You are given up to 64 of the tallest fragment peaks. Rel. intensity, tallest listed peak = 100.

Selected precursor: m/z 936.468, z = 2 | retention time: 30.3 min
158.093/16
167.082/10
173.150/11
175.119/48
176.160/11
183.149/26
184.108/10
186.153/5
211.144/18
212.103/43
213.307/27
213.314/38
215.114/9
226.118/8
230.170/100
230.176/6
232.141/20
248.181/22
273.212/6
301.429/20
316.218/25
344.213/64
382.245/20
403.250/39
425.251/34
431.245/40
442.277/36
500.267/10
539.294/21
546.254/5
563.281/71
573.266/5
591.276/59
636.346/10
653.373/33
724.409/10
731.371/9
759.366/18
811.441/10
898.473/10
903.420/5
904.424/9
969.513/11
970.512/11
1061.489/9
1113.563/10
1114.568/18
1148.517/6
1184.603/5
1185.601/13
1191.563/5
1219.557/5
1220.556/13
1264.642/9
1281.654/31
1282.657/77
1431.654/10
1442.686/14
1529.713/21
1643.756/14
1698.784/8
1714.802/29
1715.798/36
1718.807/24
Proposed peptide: [+229.1629]-NSC[+57.0215]PAGSASSAPNPLGR
ID confidence: firm, 99%
Also possible: nothing close
PTMs: a TMT 6/10/11-plex tag on the N-terminus and carbamidomethylation on C3; Chemical formula: C73[13C]4H127N24[15N]O27S; Theoretical neutral mass: 1870.9158 Da; Matched intensity: 65%; Bonds covered: 13 of 16; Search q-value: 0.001; Protein match: Coiled-coil domain-containing protein 177 (Ccdc177, Q3UHB8); Position in protein: 272-288; Residues whose order the peaks leave open: G6-S7, P12-N13, P14-L15
Annotated peaks:
158.093/16 "y(1)-NH3"
167.082/10 "?"
173.150/11 "?"
175.119/48 "y(1)"
176.160/11 "?"
183.149/26 "int(PL-CO)"
184.108/10 "int(PN-CO)"
186.153/5 "?"
211.144/18 "int(PL)"
212.103/43 "int(PN)"
213.307/27 "?"
213.314/38 "?"
215.114/9 "y(2)-NH3"
226.118/8 "int(PAG)"
230.170/100 "tag ion"
230.176/6 "?"
232.141/20 "y(2)"
248.181/22 "?"
273.212/6 "?"
301.429/20 "?"
316.218/25 "a(1)"
344.213/64 "b(1)"
382.245/20 "?"
403.250/39 "a(2)"
425.251/34 "y(4)-NH3"
431.245/40 "b(2)"
442.277/36 "y(4)"
500.267/10 "?"
539.294/21 "y(5)-NH3"
546.254/5 "?"
563.281/71 "a(3)"
573.266/5 "b(3)-H2O"
591.276/59 "b(3)"
636.346/10 "y(6)-NH3"
653.373/33 "y(6)"
724.409/10 "y(7)"
731.371/9 "a(5)"
759.366/18 "b(5)"
811.441/10 "y(8)"
898.473/10 "y(9)"
903.420/5 "b(7)"
904.424/9 "?"
969.513/11 "y(10)"
970.512/11 "y(10) isotope"
1061.489/9 "b(9)"
1113.563/10 "y(12)"
1114.568/18 "?"
1148.517/6 "b(10)"
1184.603/5 "y(13)"
1185.601/13 "?"
1191.563/5 "a(11)"
1219.557/5 "b(11)"
1220.556/13 "?"
1264.642/9 "?"
1281.654/31 "y(14)"
1282.657/77 "?"
1431.654/10 "?"
1442.686/14 "?"
1529.713/21 "?"
1643.756/14 "?"
1698.784/8 "?"
1714.802/29 "?"
1715.798/36 "?"
1718.807/24 "?"

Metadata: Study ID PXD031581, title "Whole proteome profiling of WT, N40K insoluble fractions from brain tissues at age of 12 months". The sample material stems from Mus musculus. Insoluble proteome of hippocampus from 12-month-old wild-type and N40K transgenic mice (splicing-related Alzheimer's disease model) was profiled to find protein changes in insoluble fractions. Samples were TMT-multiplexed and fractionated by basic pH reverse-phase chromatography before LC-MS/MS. Sample conditions: run type: fraction series; material: hippocampus; time: 12 months of age; extract: RIPA-insoluble fraction (8 M urea, 2% SDS); tmt mix: wild type and N40K transgenic; fraction: 33. Digestion: trypsin. These are HCD spectra acquired on Q Exactive HF.